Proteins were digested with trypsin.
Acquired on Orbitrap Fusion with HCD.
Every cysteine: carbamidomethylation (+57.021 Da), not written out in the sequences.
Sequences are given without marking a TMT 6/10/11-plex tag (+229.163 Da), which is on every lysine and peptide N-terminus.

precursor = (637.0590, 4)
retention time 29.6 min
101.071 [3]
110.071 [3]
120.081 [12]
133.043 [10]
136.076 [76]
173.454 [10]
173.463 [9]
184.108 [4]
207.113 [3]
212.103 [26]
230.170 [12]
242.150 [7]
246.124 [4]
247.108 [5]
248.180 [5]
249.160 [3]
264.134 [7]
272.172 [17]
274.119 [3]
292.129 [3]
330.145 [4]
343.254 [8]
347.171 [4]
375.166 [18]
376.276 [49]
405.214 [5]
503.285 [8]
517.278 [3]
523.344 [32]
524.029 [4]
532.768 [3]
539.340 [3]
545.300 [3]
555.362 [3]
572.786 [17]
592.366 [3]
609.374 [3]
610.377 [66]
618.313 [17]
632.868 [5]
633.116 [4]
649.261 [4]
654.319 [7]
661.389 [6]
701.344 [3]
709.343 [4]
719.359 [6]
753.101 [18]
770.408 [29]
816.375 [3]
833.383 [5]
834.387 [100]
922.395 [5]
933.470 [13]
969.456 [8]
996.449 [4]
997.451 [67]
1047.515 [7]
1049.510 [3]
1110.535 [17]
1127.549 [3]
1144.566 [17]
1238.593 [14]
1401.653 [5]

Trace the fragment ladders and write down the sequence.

The 4+ precursor ion, m/z 637.0590, has neutral mass 2544.207 Da.

y series read C-terminus first; origin at water plus a proton (19.018):
y1 376.276: +357.258 = K(+229.16)
y2 523.344: +147.068 = F
y3 610.377: +87.033 = S
y4 770.408: +160.031 = C(+57.02)
y5 933.470: +163.062 = Y
y6 1047.515: +114.045 = N
y7 1144.566: +97.051 = P
Between the last y ion and the whole peptide (MH+): 1400.65 = a stretch of undetermined residues

b ions in order from the N-terminus, measured from a proton (1.007):
b1 343.254: +342.247 = L/I with the terminal +229.16
b2 503.285: +160.031 = C(+57.02)
b3 618.313: +115.028 = D
b4 719.359: +101.046 = T
b5 834.387: +115.028 = D
b6 997.451: +163.064 = Y
b7 1110.535: +113.084 = L/I
b8 1238.593: +128.058 = Q
b9 1401.653: +163.060 = Y

The matched sequence, ICDTDYIQYPNYCSFK, has a theoretical mass of 2544.207 Da. The ladders do not distinguish L from I.

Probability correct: 99%
Labelled peaks:
834.39: b5+
136.08: imm Y
997.45: b6+
610.38: y3+
376.28: y1+
523.34: y2+
770.41: y4+
212.10: internal PN
375.17: internal YPN
618.31: b3+
1110.54: b7+
572.79: y7++
1144.57: y7+
1238.59: b8+
933.47: y5+
230.17: whole tag
120.08: imm F
133.04: imm C(cam)
343.25: b1+
503.29: b2+
969.46: a6+
1047.52: y6+
264.13: internal QY-CO
242.15: internal IQ
654.32: y8++
719.36: b4+
1401.65: b9+
405.21: internal YIQ
184.11: internal PN-CO
709.34: y9-H2O++
592.37: y3-H2O+
101.07: imm Q
701.34: b4-H2O+
816.38: b5-H2O+
292.13: internal QY
1127.55: y7-NH3+